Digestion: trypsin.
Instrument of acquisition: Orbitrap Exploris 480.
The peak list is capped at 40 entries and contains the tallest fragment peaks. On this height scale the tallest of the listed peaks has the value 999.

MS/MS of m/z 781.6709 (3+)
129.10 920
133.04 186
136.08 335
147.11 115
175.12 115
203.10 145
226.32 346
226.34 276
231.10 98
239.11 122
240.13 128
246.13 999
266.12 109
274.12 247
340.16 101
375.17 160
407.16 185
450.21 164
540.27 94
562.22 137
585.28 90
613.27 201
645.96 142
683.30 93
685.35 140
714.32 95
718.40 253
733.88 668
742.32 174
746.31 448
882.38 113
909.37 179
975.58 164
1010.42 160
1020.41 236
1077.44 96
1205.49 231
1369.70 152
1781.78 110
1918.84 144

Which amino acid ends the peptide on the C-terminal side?
That is aspartate (D).

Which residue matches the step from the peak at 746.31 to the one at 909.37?
The interval measures 163.06 and matches tyrosine (Y), residue mass 163.06.

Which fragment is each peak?
562.22 y_4 | 746.31 y_6 | 909.37 y_7 | 1010.42 y_8 | 274.12 b_2 | 375.17 b_3 | 613.27 b_5 | 742.32 b_6 | 1020.41 b_8 | 1205.49 b_10 | 1781.78 b_15 | 1918.84 b_16 | 407.16 y_3-H2O | 882.38 b_15-H2O 2+ | 133.04 a_1 | 246.13 a_2 | 585.28 a_5 | 203.10 internal TT | 239.11 internal TH | 266.12 internal HQ | 340.16 internal TTH | 450.21 internal PSHQ | 136.08 Y immonium

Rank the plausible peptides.
C[+57.0215]LTTHEYDGQKTYPSHQYD
Probability correct: 99%
Alternative assignments: nothing close

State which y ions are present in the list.
y4, y6, y7 and y8.

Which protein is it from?
Biliverdin reductase B (Flavin reductase (NADPH)) (Predicted), isoform CRA_c (Blvrb_predicted, A6J9C7), residues 158 to 176.

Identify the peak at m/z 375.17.
The identity of the m/z 375.17 peak is b_3: the first 3 residues (CLT), charge 1+.

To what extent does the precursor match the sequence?
Theoretical m/z 781.6709; mass error 0.0 ppm.